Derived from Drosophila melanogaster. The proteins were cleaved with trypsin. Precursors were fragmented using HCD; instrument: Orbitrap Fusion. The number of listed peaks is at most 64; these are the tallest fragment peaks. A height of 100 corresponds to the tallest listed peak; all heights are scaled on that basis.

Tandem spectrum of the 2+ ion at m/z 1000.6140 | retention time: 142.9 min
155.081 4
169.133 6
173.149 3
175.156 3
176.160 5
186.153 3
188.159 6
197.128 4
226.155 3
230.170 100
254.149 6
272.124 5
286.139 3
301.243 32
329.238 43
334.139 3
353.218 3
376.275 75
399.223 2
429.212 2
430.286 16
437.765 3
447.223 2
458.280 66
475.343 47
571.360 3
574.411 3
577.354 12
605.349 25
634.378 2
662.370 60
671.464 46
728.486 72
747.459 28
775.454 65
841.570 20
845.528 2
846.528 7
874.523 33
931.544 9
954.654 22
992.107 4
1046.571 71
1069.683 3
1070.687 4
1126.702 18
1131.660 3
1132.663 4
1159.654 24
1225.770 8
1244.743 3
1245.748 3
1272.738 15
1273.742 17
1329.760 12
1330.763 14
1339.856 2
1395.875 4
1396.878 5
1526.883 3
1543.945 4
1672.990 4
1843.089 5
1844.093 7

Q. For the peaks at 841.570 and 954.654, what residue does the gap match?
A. The two peaks differ by 113.084; this matches leucine or isoleucine (L/I), residue mass 113.084.

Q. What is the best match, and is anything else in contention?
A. [+229.1629]-VEFGLVGDLLGPVVK[+229.1629]
Confidence: secure, 99%

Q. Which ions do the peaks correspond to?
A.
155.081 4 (internal GP)
169.133 6 (internal PV-CO)
173.149 3 (?)
175.156 3 (?)
176.160 5 (?)
186.153 3 (?)
188.159 6 (?)
197.128 4 (internal PV)
226.155 3 (?)
230.170 100 (whole tag)
254.149 6 (internal GPV)
272.124 5 (internal VGD)
286.139 3 (internal GDL)
301.243 32 (a1)
329.238 43 (b1)
334.139 3 (internal EFG)
353.218 3 (internal GPVV)
376.275 75 (y1)
399.223 2 (internal GDLL)
429.212 2 (?)
430.286 16 (a2)
437.765 3 (?)
447.223 2 (internal EFGL)
458.280 66 (b2)
475.343 47 (y2)
571.360 3 (?)
574.411 3 (y3)
577.354 12 (a3)
605.349 25 (b3)
634.378 2 (a4)
662.370 60 (b4)
671.464 46 (y4)
728.486 72 (y5)
747.459 28 (a5)
775.454 65 (b5)
841.570 20 (y6)
845.528 2 (?)
846.528 7 (a6)
874.523 33 (b6)
931.544 9 (b7)
954.654 22 (y7)
992.107 4 (parent-NH3^2)
1046.571 71 (b8)
1069.683 3 (y8)
1070.687 4 (y8 isotope)
1126.702 18 (y9)
1131.660 3 (a9)
1132.663 4 (a9 isotope)
1159.654 24 (b9)
1225.770 8 (y10)
1244.743 3 (a10)
1245.748 3 (a10 isotope)
1272.738 15 (b10)
1273.742 17 (b10 isotope)
1329.760 12 (b11)
1330.763 14 (b11 isotope)
1339.856 2 (?)
1395.875 4 (y12)
1396.878 5 (y12 isotope)
1526.883 3 (?)
1543.945 4 (?)
1672.990 4 (?)
1843.089 5 (?)
1844.093 7 (?)

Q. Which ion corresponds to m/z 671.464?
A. At m/z 671.464: y4, corresponding to the last 4 residues (PVVK), charge 1+.

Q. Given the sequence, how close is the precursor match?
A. Calculated m/z: 1000.6134; error: +0.6 ppm.